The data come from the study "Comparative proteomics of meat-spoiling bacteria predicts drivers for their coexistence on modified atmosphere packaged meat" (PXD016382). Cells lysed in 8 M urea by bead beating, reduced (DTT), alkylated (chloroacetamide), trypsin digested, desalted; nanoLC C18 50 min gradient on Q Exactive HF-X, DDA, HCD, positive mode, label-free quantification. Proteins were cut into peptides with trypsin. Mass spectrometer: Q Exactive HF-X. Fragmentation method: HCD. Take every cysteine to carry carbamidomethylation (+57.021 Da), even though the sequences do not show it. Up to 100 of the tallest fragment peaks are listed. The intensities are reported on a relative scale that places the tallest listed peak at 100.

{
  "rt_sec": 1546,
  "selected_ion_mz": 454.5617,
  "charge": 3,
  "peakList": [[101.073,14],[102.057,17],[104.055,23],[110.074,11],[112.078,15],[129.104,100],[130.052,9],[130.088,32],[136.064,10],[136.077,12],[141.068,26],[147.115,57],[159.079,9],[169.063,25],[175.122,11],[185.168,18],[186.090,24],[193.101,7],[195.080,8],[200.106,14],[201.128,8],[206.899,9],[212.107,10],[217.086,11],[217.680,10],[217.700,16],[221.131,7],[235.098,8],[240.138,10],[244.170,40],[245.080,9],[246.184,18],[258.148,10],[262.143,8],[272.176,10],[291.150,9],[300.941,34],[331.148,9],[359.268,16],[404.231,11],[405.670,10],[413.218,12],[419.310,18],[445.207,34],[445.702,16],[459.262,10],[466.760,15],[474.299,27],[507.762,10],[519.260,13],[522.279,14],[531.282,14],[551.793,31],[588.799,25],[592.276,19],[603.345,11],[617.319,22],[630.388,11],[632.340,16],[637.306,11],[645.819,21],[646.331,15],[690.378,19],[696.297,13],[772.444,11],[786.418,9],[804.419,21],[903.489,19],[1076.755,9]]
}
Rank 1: ANDEKNSEDIVK (99%)
Chemical formula: C55H92N16O24; Theoretical neutral mass: 1360.6470 Da; Intensity explained: 40%; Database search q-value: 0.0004; Protein: Penicillin-binding transpeptidase domain-containing protein (CNY62_03105, A0A1D2LX13); Position in protein: 70-81; Protein's organism: Brochothrix thermosphacta; Observed mass: 1360.663 Da; Order not fixed by the main ion series: none
Matched peaks:
mz,ion
147.115,y1
246.184,y2
359.268,y3
474.299,y4
603.345,y5
690.378,y6
804.419,y7
466.760,y8^2
531.282,y9^2
588.799,y10^2
645.819,y11^2
186.090,b2
129.104,y1-H2O
130.088,y1-NH3
786.418,y7-H2O
522.279,y9-H2O^2
637.306,y11-NH3^2
169.063,b2-NH3
102.057,Imm-E